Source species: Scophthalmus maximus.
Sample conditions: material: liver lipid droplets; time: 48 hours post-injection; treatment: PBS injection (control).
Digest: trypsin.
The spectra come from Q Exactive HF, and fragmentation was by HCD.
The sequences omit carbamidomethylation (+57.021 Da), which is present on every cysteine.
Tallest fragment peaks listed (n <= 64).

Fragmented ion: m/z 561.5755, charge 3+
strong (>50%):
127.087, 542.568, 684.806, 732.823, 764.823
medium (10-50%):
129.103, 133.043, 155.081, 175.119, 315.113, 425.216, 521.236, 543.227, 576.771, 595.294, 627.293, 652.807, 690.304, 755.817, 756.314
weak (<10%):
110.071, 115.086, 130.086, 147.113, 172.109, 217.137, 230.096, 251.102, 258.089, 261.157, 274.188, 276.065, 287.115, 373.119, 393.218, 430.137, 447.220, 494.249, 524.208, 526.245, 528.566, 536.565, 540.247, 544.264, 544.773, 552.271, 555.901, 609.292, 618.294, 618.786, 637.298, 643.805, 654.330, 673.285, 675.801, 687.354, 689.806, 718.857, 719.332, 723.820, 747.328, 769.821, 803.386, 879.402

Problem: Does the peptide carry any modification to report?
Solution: Yes. To be listed: oxidation on M12.

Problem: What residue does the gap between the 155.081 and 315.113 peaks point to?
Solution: Difference 160.032, in line with cysteine (C) with carbamidomethylation (residue mass 160.031).

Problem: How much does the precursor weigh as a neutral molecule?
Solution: M = (m/z − 1.00728) × 3 = 1681.705 Da.

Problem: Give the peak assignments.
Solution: y12^2 = 764.823; a2 = 127.087; y11^2 = 684.806; y12-CH4SO^2 = 732.823; y13^3 = 542.568; y10^2 = 627.293; y11-CH4SO^2 = 652.807; b2 = 155.081; y10-CH4SO^2 = 595.294; imm(C(cam)) = 133.043; y6^2 = 425.216; y9^2 = 576.771; b3 = 315.113; y12-NH3^2 = 756.314; y12-H2O^2 = 755.817; y1 = 175.119; y9-CH4SO^2 = 544.773; y6-CH4SO^2 = 393.218; y11-H2O^2 = 675.801; y8^2 = 526.245; a3 = 287.115; parent-NH3^3 = 555.901; b4 = 430.137; y10-H2O^2 = 618.294; int. PC-CO = 230.096; y8-CH4SO^2 = 494.249; y10-NH3^2 = 618.786; int. PC = 258.089; int. CD = 276.065; int. PCD = 373.119

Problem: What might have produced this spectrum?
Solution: GPCDTTSDLEEM[Oxidation]RR, very strong
Probable co-eluting peptide: EHQELQNLQDGENK (3+), giving y1 = 147.113; y2 = 261.157; y4 = 447.220; b4 = 524.208; b5 = 637.298; y6 = 690.304; y7 = 803.386